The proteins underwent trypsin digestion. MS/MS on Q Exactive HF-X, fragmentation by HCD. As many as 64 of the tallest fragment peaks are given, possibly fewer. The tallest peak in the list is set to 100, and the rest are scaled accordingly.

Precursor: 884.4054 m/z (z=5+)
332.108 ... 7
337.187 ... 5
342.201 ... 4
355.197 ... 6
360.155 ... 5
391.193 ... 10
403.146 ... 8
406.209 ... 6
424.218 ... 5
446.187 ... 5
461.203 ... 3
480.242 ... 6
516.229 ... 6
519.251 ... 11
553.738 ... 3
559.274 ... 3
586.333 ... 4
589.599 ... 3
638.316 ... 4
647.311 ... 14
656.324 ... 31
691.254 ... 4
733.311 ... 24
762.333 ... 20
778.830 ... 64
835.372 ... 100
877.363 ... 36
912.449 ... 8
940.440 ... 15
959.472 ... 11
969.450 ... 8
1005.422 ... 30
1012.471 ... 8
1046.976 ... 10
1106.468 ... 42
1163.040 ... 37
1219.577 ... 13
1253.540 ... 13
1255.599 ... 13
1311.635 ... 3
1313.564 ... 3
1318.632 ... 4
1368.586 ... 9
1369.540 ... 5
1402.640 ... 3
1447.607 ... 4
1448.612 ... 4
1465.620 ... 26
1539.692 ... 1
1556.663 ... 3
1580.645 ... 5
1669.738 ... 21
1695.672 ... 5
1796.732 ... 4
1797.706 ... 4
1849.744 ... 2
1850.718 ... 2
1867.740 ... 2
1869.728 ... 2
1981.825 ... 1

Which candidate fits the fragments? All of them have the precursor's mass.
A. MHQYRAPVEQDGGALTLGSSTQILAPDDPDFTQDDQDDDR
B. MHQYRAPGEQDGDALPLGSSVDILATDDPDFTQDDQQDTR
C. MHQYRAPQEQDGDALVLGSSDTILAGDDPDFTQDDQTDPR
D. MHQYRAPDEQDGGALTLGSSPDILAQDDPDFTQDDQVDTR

MHQYRAPGEQDGDALPLGSSVDILATDDPDFTQDDQQDTR (B). Counting the matched b and y ions gives 1 for A, 26 for B, 3 for C and 5 for D.

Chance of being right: 90%
Peaks accounted for: y3 = 391.19 | y4 = 519.25 | y5 = 647.31 | y6 = 762.33 | y7 = 877.36 | y8 = 1005.42 | y9 = 1106.47 | y9(2+) = 553.74 | y10 = 1253.54 | y12 = 1465.62 | y12(2+) = 733.31 | y13 = 1580.65 | y14 = 1695.67 | y15 = 1796.73 | y16 = 1867.74 | b11 = 1313.56 | b14 = 1556.66 | b14(2+) = 778.83 | b15 = 1669.74 | b15(2+) = 835.37 | b16(3+) = 589.60 | b17(2+) = 940.44 | b19(2+) = 1012.47 | b22(2+) = 1163.04 | b23(2+) = 1219.58 | b25(2+) = 1311.64 | y12-18 = 1447.61 | y16-18 = 1849.74 | y16-17 = 1850.72 | b20-18(2+) = 1046.98 | internal TDD = 332.11 | internal DIL = 342.20 | internal PLGS = 355.20 | internal PDF = 360.16 | internal ATDD = 403.15 | internal PDFT = 461.20 | y12-18+i = 1448.61